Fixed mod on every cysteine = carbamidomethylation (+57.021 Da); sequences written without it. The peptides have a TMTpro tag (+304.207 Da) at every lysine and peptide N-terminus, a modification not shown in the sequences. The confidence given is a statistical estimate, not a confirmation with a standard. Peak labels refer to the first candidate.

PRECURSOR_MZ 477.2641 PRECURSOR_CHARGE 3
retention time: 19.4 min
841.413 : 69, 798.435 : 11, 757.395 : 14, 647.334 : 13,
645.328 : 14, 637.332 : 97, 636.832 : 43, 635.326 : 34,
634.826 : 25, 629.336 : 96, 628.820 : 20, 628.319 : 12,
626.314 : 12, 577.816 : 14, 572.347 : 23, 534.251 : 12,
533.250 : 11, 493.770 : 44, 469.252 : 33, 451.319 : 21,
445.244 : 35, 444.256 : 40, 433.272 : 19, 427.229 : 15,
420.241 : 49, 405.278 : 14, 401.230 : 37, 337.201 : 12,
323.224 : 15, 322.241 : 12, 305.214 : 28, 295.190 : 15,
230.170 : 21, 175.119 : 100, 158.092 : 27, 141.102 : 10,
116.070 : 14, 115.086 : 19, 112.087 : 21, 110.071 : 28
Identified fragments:
mz,ion
175.119,y1
629.336,y6
841.413,y8
493.770,b6++
444.256,y4
401.230,b4++
305.214,tag ion
158.092,y1-NH3
572.347,b2-NH3
112.087,immonium R-NH3
433.272,b1
427.229,y4-NH3
295.190,b2++
577.816,b8++
405.278,a1
Putative peptide: QRPDGQPATR
Reliability: high
Mods: only the fixed ones
Molecular formula: C53[13C]7H101N19[15N]2O19
Theoretical neutral mass: 1428.7758 Da
Share of listed intensity explained: 49%
Backbone bonds with an ion: 6 of 9
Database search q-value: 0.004
Organism: Homo sapiens
Neutral mass: 1428.770 Da
Cleavage: one end was not made by the enzyme

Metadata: The sample derives from Homo sapiens. The protease used was trypsin. Mass spectrometer Orbitrap Exploris 480, fragmentation HCD.